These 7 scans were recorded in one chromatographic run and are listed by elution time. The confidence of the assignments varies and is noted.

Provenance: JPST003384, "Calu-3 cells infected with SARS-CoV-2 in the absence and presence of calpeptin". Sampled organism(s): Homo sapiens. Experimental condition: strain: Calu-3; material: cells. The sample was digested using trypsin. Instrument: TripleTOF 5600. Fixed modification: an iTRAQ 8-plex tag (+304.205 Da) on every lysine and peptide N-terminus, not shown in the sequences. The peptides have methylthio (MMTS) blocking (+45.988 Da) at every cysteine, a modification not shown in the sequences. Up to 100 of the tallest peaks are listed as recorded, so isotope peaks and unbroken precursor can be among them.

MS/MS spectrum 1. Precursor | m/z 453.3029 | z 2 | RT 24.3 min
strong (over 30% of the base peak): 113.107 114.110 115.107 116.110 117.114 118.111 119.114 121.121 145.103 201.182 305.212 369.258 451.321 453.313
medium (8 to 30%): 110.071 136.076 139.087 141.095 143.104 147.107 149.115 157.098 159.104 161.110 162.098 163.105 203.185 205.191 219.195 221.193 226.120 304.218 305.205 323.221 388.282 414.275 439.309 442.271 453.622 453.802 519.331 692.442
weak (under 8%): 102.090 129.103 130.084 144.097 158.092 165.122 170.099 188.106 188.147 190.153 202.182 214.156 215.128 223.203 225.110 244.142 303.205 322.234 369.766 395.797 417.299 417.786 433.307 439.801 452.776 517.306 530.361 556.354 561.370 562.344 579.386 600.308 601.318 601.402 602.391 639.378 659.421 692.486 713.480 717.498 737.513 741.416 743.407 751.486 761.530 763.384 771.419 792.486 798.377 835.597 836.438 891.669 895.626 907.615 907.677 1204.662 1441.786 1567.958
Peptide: no confident match

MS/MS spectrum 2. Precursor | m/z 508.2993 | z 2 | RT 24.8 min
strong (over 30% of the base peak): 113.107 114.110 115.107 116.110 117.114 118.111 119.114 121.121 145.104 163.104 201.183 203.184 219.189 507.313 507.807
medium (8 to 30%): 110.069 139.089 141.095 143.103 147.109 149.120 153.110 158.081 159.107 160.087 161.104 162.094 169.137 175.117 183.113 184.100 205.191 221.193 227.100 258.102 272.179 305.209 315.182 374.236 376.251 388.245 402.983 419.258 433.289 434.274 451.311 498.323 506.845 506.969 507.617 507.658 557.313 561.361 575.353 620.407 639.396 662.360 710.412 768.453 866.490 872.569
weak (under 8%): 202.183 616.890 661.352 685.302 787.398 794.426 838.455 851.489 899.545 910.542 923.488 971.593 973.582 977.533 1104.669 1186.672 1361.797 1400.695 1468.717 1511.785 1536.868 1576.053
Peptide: no confident match

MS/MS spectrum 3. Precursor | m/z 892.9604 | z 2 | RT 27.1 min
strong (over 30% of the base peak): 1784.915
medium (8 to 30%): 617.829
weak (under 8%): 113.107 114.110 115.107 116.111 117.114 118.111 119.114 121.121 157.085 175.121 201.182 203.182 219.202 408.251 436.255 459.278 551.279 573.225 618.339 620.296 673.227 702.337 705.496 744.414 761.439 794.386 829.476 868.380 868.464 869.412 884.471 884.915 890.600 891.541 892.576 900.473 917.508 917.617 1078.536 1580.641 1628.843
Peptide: not identified

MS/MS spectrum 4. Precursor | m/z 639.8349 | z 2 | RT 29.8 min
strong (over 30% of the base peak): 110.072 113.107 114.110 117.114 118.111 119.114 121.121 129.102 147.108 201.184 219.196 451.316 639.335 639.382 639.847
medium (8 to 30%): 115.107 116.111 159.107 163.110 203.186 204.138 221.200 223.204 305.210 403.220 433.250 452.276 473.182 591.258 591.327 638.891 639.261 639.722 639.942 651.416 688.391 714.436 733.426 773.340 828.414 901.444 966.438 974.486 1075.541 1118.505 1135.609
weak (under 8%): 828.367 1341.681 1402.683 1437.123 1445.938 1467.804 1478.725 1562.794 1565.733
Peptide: no confident match

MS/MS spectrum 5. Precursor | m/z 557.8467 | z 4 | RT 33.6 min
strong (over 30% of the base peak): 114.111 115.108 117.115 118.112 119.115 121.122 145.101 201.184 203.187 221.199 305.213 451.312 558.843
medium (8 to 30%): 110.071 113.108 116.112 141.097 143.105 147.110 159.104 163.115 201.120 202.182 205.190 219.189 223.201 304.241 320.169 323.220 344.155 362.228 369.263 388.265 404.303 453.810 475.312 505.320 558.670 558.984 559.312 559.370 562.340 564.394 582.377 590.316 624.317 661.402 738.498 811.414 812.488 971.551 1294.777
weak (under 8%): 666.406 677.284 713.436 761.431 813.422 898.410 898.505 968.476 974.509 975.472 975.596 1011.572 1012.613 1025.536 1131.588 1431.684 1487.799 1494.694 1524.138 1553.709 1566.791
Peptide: not identified

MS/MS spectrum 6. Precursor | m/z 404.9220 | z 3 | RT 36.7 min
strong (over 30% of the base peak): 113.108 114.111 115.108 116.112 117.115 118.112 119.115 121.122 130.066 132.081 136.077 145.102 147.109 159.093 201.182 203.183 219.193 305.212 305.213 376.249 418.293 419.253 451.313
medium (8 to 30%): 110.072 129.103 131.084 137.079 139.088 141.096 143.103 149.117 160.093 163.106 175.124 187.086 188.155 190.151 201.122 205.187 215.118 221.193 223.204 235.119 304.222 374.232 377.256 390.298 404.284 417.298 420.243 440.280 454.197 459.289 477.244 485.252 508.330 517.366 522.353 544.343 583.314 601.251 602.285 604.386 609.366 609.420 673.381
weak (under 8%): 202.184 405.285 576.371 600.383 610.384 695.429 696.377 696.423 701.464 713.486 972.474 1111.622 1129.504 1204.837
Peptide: unidentified

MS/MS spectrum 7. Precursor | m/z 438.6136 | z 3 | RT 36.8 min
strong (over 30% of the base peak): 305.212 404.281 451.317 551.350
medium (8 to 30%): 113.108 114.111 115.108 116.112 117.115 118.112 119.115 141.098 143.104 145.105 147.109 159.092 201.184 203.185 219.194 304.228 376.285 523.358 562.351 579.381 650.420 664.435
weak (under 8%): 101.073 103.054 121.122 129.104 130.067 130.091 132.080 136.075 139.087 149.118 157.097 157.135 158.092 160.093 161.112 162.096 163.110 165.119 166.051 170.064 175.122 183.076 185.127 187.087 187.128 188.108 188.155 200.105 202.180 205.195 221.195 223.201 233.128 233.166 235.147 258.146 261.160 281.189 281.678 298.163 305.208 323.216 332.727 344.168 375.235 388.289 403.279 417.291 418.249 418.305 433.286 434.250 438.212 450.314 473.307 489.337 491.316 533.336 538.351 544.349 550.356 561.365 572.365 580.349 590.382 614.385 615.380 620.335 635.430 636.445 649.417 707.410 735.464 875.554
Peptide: no confident match